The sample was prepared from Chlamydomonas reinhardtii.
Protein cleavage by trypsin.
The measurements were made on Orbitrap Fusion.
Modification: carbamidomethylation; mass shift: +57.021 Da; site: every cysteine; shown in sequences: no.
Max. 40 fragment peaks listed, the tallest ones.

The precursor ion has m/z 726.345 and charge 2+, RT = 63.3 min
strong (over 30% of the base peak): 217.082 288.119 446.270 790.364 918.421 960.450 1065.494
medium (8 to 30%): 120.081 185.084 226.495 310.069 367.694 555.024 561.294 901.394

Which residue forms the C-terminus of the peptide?
Arginine (R).

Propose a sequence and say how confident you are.
1. SEAVFQNDDGTLR - 0.99

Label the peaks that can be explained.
{"y9+": 1065.494, "b3+": 288.119, "b2+": 217.082, "y4+": 446.270, "y8+": 918.421, "y7+": 790.364, "immonium F": 120.081, "y5+": 561.294, "y8-NH3+": 901.394}

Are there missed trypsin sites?
Zero missed sites.

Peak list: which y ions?
y4, y5, y7, y8 and y9.

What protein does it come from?
Peptidase M11 gametolysin domain-containing protein (CHLRE_17g718468v5, A0A2K3CQ46), residues 554 to 566.

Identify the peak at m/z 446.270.
The ion at m/z 446.270 is y4+, corresponding to the last 4 residues (GTLR), charge 1+.